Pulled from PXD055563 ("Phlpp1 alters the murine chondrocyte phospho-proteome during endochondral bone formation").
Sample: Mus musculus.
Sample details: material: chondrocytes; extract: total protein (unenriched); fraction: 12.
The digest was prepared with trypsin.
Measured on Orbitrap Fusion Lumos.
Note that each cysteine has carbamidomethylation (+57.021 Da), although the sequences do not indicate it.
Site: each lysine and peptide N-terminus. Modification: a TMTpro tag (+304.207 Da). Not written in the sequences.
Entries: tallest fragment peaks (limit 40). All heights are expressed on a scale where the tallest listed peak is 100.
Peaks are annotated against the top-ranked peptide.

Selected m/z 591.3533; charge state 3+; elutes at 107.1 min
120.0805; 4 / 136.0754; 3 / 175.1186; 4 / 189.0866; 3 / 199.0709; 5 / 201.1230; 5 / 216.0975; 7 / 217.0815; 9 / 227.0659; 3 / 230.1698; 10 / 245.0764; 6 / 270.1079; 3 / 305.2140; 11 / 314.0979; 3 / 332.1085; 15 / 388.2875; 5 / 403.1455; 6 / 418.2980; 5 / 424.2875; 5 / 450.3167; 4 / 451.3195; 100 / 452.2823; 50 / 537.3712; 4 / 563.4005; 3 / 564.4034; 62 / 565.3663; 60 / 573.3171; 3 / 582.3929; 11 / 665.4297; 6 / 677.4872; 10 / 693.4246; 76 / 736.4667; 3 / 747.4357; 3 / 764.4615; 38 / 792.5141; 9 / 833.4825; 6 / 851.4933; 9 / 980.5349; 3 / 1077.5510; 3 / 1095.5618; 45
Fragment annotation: 451.3195 is y1 +K, 564.4034 is y2 +L, 677.4872 is y3 +L, 792.5141 is y4 +D, 452.2823 is b1 +F, 565.3663 is b2 +L, 693.4246 is b3 +Q, 764.4615 is b4 +A, 851.4933 is b5 +S, 980.5349 is b6 +E, 1095.5618 is b7 +D, 747.4357 is b4-NH3, 833.4825 is b5-H2O, 1077.5510 is b7-H2O, 424.2875 is a1, 537.3712 is a2, 665.4297 is a3, 736.4667 is a4, 189.0866 is internal-SE-CO, 199.0709 is internal-SE-H2O, 217.0815 is internal-SE, 227.0659 is internal-ED-H2O, 245.0764 is internal-ED, 314.0979 is internal-SED-H2O, 332.1085 is internal-SED, 403.1455 is internal-ASED, 120.0805 is Imm-F, 305.2140 is tag ion
Candidate sequences: {"FLQASEDLLK": "confident"}
Modified residues: only the fixed ones
Matched intensity: 90%
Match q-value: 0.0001
Neutral mass: 1771.038 Da
Stretches of unproven order: none